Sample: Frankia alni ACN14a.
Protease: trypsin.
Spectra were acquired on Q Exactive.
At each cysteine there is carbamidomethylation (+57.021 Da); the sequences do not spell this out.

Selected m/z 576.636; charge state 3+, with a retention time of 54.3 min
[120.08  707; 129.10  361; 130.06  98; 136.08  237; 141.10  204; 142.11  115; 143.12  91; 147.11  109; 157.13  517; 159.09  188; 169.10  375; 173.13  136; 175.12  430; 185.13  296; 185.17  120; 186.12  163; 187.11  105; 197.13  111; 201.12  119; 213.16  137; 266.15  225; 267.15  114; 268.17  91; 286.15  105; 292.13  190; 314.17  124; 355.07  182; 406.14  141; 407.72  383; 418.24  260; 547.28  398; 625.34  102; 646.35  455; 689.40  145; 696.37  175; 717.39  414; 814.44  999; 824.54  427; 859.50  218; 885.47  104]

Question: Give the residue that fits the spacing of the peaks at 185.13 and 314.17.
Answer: The residue mass of glutamate (E) is 129.04, which matches the gap of 129.04.

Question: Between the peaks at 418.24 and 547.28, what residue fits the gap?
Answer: For a gap of 129.04, the match is glutamate (E), with residue mass 129.04.

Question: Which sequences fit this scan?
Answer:
  AIELDGPFAPAVETAAR (confidence 99%)

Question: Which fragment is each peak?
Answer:
- y1, 175.12
- y4, 418.24
- y5, 547.28
- y6, 646.35
- y7, 717.39
- y8, 814.44
- y8(2+), 407.72
- y9, 885.47
- b2, 185.13
- b3, 314.17
- a2, 157.13
- int AP-CO, 141.10
- int AP, 169.10
- int PAV, 268.17
- imm F, 120.08

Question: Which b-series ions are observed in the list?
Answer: b2 and b3.

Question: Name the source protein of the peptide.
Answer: Acetylornithine aminotransferase (argD, Q0RFA9), residues 341 to 357.